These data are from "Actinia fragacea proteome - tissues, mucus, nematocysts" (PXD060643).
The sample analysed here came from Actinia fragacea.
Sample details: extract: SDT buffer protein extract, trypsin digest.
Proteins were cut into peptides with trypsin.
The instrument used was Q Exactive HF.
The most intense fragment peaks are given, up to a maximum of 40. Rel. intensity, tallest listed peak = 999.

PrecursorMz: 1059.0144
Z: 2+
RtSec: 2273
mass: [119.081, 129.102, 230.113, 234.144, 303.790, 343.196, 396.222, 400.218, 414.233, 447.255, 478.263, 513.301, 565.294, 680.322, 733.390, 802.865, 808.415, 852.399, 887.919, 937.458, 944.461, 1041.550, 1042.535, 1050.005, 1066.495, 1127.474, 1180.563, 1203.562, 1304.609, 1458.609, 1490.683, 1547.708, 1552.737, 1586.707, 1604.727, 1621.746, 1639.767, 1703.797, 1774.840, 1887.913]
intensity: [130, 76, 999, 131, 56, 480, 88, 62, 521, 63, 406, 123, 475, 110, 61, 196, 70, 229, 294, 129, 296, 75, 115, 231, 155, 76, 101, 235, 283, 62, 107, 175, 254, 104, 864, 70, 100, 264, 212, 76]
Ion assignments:
234.14 y2+
478.26 y4+
565.29 y5+
680.32 y6+
808.42 y7+
937.46 y8+
1066.50 y9+
1203.56 y10+
1304.61 y11+
1490.68 y12+
1547.71 y13+
1604.73 y14+
802.87 y14++
1703.80 y15+
852.40 y15++
1774.84 y16+
887.92 y16++
1887.91 y17+
944.46 y17++
230.11 b2+
343.20 b3+
414.23 b4+
513.30 b5+
1180.56 b11+
1552.74 b14+
1639.77 b15+
129.10 y1-H2O+
1586.71 y14-H2O+
396.22 b4-H2O+
1621.75 b15-H2O+
1050.01 prec-H2O++
Possible sequences:
- TQIAVGGWTHEEKDSPFSK: 99%
Modifications: none; Precursor error: -3.9 ppm; Explained intensity: 92%; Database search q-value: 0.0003; Source protein: Acidic mammalian chitinase-like (LOC116305530, A0A6P8IZG9); Position in protein: 92-110; Neutral mass: 2116.014 Da